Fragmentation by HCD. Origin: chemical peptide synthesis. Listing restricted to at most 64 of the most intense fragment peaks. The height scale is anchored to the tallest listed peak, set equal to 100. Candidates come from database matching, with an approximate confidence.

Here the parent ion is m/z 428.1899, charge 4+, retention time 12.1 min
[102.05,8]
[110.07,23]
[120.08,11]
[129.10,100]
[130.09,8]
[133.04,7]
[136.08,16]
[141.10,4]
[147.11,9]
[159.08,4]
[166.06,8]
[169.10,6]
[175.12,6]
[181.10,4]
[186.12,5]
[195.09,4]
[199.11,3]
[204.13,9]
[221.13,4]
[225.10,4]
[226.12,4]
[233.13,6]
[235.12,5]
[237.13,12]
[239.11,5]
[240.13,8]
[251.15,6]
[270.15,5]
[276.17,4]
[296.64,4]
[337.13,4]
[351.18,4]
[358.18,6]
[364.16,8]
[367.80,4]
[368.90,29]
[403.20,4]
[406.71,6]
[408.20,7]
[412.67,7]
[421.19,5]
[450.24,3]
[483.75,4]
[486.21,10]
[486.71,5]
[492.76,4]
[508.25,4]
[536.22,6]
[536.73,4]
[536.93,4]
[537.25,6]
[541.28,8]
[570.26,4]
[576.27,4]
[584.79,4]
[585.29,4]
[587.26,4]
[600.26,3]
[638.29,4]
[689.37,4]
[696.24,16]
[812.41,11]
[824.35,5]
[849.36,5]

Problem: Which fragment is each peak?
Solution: 129.10 = y1-H2O; 110.07 = H immonium; 696.24 = y6; 237.13 = b2; 120.08 = F immonium; 486.21 = y8^2; 204.13 = y2; 147.11 = y1; 102.05 = E immonium; 130.09 = y1-NH3; 364.16 = y3; 412.67 = y7^2; 133.04 = C(cam) immonium; 408.20 = b4; 537.25 = b5; 536.22 = y5; 824.35 = y7; 421.19 = y4; 186.12 = y2-H2O; 351.18 = b3; 638.29 = b6; 536.73 = y9^2; 587.26 = y10^2

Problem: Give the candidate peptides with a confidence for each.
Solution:
1. VHNGETTFKC(cam)DGC(cam)GK, 99%

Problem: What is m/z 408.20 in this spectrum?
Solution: The ion b4 gives the peak at m/z 408.20; it corresponds to the first 4 residues (VHNG), charge 1+.

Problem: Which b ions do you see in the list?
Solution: b2, b3, b4, b5 and b6.

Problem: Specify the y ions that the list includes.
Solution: y1, y2, y3, y4, y5, y6, y7, y8, y9 and y10.

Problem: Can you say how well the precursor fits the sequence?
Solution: The calculated m/z comes out at 428.1897, for an error of +0.4 ppm.